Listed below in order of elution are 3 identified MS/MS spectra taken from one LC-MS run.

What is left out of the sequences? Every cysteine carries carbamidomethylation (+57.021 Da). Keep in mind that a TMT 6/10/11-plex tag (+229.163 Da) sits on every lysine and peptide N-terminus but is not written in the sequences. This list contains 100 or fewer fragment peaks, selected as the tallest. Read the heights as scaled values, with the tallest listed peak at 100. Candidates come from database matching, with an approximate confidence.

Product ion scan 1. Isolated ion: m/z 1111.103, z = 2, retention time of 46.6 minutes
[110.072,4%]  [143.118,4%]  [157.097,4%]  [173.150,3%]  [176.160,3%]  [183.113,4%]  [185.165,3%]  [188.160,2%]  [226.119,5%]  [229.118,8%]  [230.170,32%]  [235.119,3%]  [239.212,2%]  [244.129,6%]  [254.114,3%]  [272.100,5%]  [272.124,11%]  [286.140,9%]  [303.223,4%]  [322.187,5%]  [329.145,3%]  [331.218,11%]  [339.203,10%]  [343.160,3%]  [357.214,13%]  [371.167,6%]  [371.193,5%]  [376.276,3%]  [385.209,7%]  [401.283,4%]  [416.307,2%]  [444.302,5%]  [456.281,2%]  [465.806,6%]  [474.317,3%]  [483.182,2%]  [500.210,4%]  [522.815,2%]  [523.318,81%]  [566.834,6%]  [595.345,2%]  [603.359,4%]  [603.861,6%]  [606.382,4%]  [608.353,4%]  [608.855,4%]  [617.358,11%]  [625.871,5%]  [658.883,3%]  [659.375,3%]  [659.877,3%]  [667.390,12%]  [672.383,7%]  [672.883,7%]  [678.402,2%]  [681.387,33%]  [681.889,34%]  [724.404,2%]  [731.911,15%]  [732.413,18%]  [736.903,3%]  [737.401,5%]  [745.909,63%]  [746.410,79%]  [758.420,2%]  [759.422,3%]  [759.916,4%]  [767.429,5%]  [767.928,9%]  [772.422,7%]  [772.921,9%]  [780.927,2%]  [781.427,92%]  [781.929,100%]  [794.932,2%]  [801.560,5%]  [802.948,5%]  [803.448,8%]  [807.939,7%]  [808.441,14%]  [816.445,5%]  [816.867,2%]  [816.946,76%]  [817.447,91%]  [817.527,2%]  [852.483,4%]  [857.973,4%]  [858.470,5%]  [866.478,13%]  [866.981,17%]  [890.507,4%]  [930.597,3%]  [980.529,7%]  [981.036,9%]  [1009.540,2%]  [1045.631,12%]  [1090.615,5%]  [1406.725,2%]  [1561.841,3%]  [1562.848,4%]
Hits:
* TLKEDSTQEAAVLN[Deamidated]GVS - 90%
Elemental formula: C89[13C]8H163N21[15N]2O35; Theoretical neutral mass: 2220.1891 Da
Identified fragments:
230.17,cleaved tag
244.13,y(3)-H2O
254.11,int(EAA-H2O)
272.12,int(EAA)
286.14,int(LN[Deamidated]G)
303.22,a(1)
329.15,int(QEA)
331.22,b(1)
371.19,int(EAAV)
385.21,int(VLN[Deamidated]G)
416.31,a(2)
444.30,b(2)
672.38,b(8)-H2O++
672.88,b(8)-H2O++ M+1
681.39,b(8)++
681.89,b(8)++ M+1
736.90,b(9)-H2O++
737.40,b(9)-NH3++
745.91,b(9)++
746.41,b(9)++ M+1
772.42,b(10)-H2O++
772.92,b(10)-NH3++
781.43,b(10)++
781.93,b(10)++ M+1
801.56,b(3)
807.94,b(11)-H2O++
816.95,b(11)++
817.45,b(11)++ M+1
857.97,b(12)-NH3++
858.47,b(12)-NH3++ M+1
866.48,b(12)++
866.98,b(12)++ M+1
930.60,b(4)
980.53,b(14)++
981.04,b(14)++ M+1
1045.63,b(5)
1561.84,b(10)
1562.85,b(10) M+1

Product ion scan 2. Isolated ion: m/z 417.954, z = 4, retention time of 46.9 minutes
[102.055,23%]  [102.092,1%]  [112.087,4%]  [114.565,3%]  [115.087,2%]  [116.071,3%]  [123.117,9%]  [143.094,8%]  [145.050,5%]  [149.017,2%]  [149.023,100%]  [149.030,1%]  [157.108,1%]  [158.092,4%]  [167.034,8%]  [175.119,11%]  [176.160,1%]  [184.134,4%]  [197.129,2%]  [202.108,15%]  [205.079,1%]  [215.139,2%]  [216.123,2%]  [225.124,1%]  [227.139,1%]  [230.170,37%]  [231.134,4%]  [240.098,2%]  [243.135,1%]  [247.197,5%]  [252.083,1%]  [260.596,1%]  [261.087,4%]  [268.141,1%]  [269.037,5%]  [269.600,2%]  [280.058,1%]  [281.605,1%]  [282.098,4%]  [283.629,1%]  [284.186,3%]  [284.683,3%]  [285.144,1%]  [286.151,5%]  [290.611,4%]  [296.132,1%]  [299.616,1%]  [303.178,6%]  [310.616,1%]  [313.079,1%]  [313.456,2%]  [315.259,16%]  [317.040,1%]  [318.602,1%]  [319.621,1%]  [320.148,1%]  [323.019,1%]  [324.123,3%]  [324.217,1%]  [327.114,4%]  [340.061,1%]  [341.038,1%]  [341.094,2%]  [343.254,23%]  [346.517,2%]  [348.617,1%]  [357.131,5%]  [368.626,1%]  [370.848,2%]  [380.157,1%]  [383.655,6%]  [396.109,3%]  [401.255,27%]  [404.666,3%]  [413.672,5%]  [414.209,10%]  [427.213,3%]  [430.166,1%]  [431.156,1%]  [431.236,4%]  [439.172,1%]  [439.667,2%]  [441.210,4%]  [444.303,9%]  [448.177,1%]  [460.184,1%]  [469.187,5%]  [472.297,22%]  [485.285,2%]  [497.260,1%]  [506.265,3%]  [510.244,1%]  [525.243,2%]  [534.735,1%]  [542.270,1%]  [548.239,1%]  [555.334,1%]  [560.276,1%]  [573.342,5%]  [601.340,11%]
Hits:
* LEELELDEQQR plus a calcium ion in place of two protons (+37.947 Da), site not determined - 90%
Identified fragments:
102.06,imm. E
112.09,imm. R-NH3
157.11,y(1)-H2O
158.09,y(1)-NH3
175.12,y(1)
216.12,y(3)++
230.17,cleaved tag
286.15,y(2)-NH3
290.61,y(4)-H2O++
299.62,y(4)++
303.18,y(2)
315.26,a(1)
343.25,b(1)
348.62,y(5)-NH3++
357.13,y(5)++
396.11,int(LDE[Cation:Ca])
404.67,y(6)-H2O++
413.67,y(6)++
414.21,y(3)-NH3
431.24,y(3)
444.30,a(2)
469.19,y(7)-H2O++
472.30,b(2)
534.74,y(8)++
573.34,a(3)
601.34,b(3)

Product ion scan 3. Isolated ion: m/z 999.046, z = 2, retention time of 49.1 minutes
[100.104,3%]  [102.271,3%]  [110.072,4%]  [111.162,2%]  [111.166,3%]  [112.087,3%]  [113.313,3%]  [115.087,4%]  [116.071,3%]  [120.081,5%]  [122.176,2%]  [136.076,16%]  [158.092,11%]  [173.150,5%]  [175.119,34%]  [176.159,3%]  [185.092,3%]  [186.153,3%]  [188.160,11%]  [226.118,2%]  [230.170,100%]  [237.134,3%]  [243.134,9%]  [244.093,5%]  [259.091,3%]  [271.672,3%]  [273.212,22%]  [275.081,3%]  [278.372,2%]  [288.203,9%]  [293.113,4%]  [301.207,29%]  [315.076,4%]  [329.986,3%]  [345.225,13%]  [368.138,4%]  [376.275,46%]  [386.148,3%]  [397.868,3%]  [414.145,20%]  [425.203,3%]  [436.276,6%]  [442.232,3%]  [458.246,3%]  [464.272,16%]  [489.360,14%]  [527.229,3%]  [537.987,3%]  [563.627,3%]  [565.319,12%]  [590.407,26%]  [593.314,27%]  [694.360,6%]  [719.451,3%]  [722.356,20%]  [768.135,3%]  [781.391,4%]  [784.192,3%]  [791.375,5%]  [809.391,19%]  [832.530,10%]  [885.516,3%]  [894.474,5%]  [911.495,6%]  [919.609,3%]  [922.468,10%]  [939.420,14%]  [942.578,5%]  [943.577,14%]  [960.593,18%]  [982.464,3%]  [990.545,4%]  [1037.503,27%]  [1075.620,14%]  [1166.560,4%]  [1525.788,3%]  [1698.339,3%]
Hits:
* AYEESLDQLETLK - 99%
Elemental formula: C83[13C]8H147N17[15N]2O30; Theoretical neutral mass: 1996.0770 Da
Identified fragments:
136.08,imm. Y
230.17,cleaved tag
243.13,int(LE)
244.09,int(DQ)
259.09,int(EE)
273.21,a(1)
293.11,int(YE)
301.21,b(1)
376.28,y(1)
436.28,a(2)
464.27,b(2)
489.36,y(2)
565.32,a(3)
590.41,y(3)
593.31,b(3)
694.36,a(4)
719.45,y(4)
722.36,b(4)
781.39,a(5)
791.38,b(5)-H2O
809.39,b(5)
832.53,y(5)
894.47,a(6)
922.47,b(6)
942.58,y(6)-H2O
960.59,y(6)
1037.50,b(7)
1075.62,y(7)

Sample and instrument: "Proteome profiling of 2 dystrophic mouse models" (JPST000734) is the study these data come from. Taxon: Mus musculus. Proteome profiling of tibialis anterior muscle from wild-type C57BL/6 mice and two dystrophin-deficient Duchenne muscular dystrophy models (mdx and mdx52) at three ages, with three mice per group. Each age was analysed as one TMT10 set containing all three genotypes, then fractionated by peptide isoelectric focusing. The sample: strain: C57BL/6 background; material: tibialis anterior muscle; health: mixed: healthy and Duchenne muscular dystrophy models; multiplexed genotypes: wild type, mdx, mdx52 (3 mice each); fraction: IEF fraction 09. Proteolysis: trypsin. Acquisition: HCD on Q Exactive.